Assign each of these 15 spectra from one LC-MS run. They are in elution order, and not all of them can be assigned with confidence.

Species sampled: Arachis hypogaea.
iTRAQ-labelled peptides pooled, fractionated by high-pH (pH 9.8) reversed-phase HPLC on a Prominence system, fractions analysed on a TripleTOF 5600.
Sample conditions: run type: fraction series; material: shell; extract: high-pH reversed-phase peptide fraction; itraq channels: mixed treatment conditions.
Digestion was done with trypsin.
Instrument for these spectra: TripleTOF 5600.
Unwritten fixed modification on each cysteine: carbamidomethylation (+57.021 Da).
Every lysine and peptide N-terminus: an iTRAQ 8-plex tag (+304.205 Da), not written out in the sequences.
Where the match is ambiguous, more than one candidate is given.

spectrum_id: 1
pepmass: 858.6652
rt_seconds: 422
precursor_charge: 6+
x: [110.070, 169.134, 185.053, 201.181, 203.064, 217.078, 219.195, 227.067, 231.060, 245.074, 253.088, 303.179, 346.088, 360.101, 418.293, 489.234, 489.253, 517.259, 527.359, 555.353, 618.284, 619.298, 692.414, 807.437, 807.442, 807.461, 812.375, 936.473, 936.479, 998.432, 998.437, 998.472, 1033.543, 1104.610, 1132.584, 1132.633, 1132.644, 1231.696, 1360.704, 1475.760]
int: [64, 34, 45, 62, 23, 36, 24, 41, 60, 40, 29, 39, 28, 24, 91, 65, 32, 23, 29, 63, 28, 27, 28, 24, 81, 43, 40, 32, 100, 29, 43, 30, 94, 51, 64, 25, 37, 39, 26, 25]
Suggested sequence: LHHDEPVVEDEDDDEEDDDDDDEDDDKDDDGEGHEGEAGR
Estimated confidence: probable, 90%
Next best: none close
Interpreted peaks:
110.070  H immonium
231.060  int DD
303.179  y3
346.088  int DDD
360.101  int DED
418.293  b1
489.234  y5
527.359  a2
555.353  b2
618.284  y6
692.414  b3
807.442  b4
812.375  y8
936.479  b5
998.432  y10
1033.543  b6
1104.610  a7
1132.584  b7
1231.696  b8
1360.704  b9
1475.760  b10

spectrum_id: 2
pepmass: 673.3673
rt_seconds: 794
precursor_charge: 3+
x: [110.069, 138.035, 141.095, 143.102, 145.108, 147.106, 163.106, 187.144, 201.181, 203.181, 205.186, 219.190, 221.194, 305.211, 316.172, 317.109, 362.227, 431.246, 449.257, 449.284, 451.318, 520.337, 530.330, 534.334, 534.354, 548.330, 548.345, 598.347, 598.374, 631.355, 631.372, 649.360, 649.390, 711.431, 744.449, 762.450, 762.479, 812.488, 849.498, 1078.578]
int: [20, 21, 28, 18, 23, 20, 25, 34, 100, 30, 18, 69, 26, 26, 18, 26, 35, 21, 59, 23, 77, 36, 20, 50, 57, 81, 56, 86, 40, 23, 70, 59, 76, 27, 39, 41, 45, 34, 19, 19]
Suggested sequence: GSVTISNDGATIM[Oxidation]K
Estimated confidence: secure, 99%
Next best: none close
Interpreted peaks:
305.211  cleaved tag
317.109  int SND
451.318  y1
520.337  a3
530.330  b3-H2O
534.354  y2-CH4SO
548.330  b3
598.347  y2
631.372  b4-H2O
649.390  b4
711.431  y3
744.449  b5-H2O
762.479  b5
812.488  y4
849.498  b6
1078.578  b8

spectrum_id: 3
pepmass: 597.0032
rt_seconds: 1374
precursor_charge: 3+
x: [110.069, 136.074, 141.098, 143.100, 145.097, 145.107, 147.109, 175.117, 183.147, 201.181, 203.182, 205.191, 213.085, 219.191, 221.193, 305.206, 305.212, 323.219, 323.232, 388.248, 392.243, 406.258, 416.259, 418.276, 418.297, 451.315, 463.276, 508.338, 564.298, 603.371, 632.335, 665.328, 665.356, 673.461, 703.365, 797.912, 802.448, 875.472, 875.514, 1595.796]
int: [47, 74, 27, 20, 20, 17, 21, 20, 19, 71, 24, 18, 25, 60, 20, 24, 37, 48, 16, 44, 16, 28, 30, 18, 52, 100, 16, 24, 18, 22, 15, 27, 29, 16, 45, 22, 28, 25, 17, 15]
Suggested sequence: SGNTPILVATDVAAR
Estimated confidence: probable, 90%
Next best: none close
Interpreted peaks:
175.117  y1
305.212  cleaved tag
392.243  b1
416.259  y4
632.335  y6
703.365  y7
802.448  y8

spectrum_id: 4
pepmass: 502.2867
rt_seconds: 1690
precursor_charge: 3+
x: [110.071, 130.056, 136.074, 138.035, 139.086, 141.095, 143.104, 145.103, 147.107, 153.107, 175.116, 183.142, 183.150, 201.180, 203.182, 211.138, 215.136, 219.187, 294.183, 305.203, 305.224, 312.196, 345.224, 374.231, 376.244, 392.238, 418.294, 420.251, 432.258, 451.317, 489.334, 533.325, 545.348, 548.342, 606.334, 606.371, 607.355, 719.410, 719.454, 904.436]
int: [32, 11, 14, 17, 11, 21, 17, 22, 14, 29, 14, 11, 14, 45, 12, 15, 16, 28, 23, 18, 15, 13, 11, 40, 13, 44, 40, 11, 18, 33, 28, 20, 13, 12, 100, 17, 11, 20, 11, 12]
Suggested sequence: LALNEDLSIGR
Estimated confidence: probable, 90%
Next best: none close
Interpreted peaks:
175.116  y1
345.224  y3
418.294  b1
432.258  y4
489.334  b2
545.348  y5

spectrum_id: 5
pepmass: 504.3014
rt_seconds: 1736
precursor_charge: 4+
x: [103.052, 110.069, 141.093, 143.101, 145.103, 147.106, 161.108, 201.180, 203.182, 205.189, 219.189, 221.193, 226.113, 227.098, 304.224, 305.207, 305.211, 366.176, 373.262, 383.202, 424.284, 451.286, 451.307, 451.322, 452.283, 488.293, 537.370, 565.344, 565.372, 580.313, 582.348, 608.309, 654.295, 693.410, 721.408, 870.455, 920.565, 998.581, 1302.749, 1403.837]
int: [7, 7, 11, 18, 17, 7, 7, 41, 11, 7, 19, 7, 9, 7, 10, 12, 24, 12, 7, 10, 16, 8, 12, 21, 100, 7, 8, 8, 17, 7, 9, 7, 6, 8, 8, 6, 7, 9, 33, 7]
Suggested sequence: FIFPERPGALMK
Estimated confidence: secure, 99%
Next best: none close
Interpreted peaks:
424.284  a1
451.322  y1
452.283  b1
537.370  a2
565.344  y2-NH3
565.372  b2
582.348  y2
920.565  y6
1302.749  y9

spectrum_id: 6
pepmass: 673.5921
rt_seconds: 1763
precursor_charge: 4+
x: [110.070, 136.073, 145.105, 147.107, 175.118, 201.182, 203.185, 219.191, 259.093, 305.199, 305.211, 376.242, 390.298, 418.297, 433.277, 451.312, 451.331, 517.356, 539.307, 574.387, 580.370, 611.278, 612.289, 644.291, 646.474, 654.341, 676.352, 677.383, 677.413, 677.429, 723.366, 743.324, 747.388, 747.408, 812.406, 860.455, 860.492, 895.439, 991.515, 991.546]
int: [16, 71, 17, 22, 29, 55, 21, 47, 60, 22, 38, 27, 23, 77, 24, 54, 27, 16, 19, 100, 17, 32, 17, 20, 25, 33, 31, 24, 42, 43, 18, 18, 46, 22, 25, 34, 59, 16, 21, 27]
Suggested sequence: QGADALMLSGESAMGQYPEK
Estimated confidence: probable, 90%
Next best: none close
Interpreted peaks:
136.073  Y immonium
305.211  cleaved tag
433.277  b1
451.312  y1
580.370  y2
676.352  b4
677.413  y3
747.388  b5
860.492  b6
991.515  b7

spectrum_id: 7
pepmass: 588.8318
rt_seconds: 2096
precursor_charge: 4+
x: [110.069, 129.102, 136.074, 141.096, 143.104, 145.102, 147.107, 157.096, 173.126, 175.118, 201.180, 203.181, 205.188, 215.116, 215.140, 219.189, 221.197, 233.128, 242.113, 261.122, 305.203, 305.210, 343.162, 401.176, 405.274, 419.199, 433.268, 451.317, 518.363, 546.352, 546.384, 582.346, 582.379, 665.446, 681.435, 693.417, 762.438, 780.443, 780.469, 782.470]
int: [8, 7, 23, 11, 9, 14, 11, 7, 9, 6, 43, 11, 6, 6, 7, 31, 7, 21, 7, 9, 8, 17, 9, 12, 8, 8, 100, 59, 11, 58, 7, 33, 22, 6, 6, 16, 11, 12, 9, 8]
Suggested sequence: QLFSPYGTITSATVMK
Estimated confidence: probable, 90%
Next best: none close
Interpreted peaks:
136.074  Y immonium
233.128  int PY-CO
261.122  int PY
305.210  cleaved tag
405.274  a1
433.268  b1
451.317  y1
518.363  a2
546.352  b2
582.346  y2
693.417  b3
762.438  b4-H2O
780.443  b4
782.470  y4

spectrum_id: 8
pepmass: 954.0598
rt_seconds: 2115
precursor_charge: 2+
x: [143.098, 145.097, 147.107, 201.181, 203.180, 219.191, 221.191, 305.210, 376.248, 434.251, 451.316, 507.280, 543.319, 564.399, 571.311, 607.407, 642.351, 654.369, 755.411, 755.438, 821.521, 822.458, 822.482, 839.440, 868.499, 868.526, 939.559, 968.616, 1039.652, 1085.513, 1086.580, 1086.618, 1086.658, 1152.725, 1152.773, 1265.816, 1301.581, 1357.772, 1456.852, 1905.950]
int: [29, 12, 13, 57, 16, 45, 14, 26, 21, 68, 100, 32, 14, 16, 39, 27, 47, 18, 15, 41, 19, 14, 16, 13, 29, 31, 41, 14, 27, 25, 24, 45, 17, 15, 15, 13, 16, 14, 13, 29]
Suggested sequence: EHALLAFTLGVK
Estimated confidence: secure, 99%
Next best: none close
Interpreted peaks:
305.210  cleaved tag
434.251  b1
451.316  y1
543.319  a2
571.311  b2
607.407  y3
642.351  b3
755.438  b4
868.526  b5
939.559  b6
968.616  y6
1039.652  y7
1086.618  b7
1152.725  y8
1265.816  y9
1357.772  b10
1456.852  b11

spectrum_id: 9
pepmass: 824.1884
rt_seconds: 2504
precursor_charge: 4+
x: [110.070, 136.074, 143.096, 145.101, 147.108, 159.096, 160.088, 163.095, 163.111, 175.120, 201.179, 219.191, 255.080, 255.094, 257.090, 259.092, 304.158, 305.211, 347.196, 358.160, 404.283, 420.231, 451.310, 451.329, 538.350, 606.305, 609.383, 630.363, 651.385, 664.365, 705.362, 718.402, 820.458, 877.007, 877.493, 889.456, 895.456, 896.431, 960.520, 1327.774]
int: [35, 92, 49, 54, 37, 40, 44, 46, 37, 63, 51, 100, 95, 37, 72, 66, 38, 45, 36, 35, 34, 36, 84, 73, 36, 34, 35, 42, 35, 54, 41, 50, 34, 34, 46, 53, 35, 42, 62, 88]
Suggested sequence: TSEAMAKPTINPISAAAAAATSAALAER
Estimated confidence: probable, 90%
Next best: none close
Interpreted peaks:
175.120  y1
304.158  y2
630.363  y6
664.365  b7^2
877.007  b11^2
889.456  y9
895.456  b6
960.520  y10
1327.774  b7

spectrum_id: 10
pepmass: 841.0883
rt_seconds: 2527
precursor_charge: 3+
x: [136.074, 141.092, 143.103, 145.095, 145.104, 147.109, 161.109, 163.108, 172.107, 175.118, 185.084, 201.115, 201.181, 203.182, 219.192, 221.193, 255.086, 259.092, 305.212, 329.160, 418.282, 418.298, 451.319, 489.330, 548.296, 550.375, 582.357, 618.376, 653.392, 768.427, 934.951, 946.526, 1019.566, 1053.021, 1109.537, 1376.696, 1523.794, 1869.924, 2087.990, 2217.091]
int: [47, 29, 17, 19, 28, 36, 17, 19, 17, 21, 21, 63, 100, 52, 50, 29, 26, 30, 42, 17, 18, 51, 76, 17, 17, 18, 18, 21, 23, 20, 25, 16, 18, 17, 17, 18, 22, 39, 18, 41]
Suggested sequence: LAEQAERYEEMVDAMK
Estimated confidence: secure, 99%
Next best: none close
Interpreted peaks:
136.074  Y immonium
305.212  cleaved tag
418.298  b1
451.319  y1
489.330  b2
582.357  y2
618.376  b3
653.392  y3
768.427  y4
934.951  b13^2
946.526  b6
1376.696  b9-H2O
1523.794  b10

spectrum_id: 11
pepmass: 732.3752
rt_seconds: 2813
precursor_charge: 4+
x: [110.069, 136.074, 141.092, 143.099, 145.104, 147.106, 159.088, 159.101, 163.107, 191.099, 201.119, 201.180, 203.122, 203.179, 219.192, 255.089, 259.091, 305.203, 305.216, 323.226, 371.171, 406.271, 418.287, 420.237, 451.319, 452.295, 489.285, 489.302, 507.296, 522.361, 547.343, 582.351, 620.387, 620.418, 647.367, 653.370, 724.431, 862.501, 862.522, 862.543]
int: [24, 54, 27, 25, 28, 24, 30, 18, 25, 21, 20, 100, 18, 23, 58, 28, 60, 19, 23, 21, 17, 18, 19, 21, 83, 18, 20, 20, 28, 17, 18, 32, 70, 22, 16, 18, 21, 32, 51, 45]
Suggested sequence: TTLIEPTSGNMGISMAFM[Oxidation]AAMK
Estimated confidence: uncertain, 40%
Next best: TTLIEPTSGNMGISM[Oxidation]AFMAAMK (outside chance, 10%); TTLIEPTSGNM[Oxidation]GISMAFMAAMK (outside chance, 10%)
Interpreted peaks, taking the likeliest candidate:
451.319  y1
489.302  b2-H2O
582.351  y2
620.387  b3
724.431  y4
862.522  b5

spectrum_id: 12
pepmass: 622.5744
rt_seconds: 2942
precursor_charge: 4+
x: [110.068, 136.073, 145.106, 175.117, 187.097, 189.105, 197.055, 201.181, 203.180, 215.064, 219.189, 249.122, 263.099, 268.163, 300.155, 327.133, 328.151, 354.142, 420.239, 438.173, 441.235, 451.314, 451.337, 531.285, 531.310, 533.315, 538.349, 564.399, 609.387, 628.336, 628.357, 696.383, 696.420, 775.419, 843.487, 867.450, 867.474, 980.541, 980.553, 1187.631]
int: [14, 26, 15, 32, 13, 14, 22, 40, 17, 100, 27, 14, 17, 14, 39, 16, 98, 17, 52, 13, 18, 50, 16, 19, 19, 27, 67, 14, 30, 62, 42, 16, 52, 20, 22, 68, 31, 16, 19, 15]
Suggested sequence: DLYGNIVLSGGSTMFPGIADR
Estimated confidence: probable, 90%
Next best: none close
Interpreted peaks:
136.073  Y immonium
175.117  y1
268.163  int PGI
300.155  int IAD
420.239  b1
531.285  y5
533.315  b2
628.336  y6
696.383  b3
775.419  y7
867.450  b5
980.541  b6

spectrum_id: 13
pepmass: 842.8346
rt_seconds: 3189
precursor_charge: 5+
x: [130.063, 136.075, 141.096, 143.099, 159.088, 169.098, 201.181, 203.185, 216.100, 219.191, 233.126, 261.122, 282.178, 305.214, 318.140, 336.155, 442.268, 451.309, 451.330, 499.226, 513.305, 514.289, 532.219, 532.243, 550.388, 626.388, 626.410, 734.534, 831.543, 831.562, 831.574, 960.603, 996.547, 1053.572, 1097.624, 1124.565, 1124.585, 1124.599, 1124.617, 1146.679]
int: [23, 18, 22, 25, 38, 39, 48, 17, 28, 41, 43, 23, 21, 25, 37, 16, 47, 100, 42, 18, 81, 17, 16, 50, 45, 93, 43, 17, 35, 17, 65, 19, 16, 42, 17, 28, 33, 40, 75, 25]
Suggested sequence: HALPSGEGAPYGVDISTGGIANSFTNFVWEPAIVK
Estimated confidence: probable, 90%
Next best: none close
Interpreted peaks:
136.075  Y immonium
216.100  int TGG
305.214  cleaved tag
336.155  int SFT
442.268  b1
513.305  b2
532.243  int PYGVD
550.388  y2
626.388  b3
831.562  y5
960.603  y6
996.547  b7
1053.572  b8
1124.599  b9
1146.679  y7

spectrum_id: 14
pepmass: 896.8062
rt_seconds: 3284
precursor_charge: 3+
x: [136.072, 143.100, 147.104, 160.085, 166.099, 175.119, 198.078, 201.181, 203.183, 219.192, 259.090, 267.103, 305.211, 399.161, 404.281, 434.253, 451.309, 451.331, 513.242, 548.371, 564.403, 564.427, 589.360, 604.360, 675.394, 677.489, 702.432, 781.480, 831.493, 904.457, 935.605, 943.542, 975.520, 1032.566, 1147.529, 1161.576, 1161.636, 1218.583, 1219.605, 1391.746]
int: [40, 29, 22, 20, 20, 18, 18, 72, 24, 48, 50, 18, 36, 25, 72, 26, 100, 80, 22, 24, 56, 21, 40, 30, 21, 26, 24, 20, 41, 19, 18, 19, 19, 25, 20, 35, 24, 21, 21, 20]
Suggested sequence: VANIESGGEFTVSSAEEIIK
Estimated confidence: probable, 90%
Next best: none close
Interpreted peaks:
305.211  cleaved tag
404.281  b1
564.403  y2
589.360  b3
677.489  y3
831.493  b5
1032.566  b8

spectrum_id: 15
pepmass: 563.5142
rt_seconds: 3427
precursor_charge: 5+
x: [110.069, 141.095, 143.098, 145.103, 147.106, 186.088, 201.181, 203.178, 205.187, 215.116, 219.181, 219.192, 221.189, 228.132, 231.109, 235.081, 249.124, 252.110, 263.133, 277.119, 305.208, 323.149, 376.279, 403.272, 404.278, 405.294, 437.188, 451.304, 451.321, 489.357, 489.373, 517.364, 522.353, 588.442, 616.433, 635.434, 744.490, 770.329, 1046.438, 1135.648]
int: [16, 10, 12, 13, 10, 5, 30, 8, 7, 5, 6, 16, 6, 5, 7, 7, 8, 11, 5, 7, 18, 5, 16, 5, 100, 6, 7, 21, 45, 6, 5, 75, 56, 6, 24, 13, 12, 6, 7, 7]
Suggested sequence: VLVQFEDFANHNAFELLAK
Estimated confidence: probable, 90%
Next best: none close
Interpreted peaks:
110.069  H immonium
186.088  int AN
228.132  int VQ
249.124  int FE-CO
252.110  int NH
277.119  int FE
376.279  a1
404.278  b1
437.188  int ANHN
451.321  y1
489.373  a2
517.364  b2
522.353  y2
588.442  a3
616.433  b3
635.434  y3
744.490  b4
1135.648  b7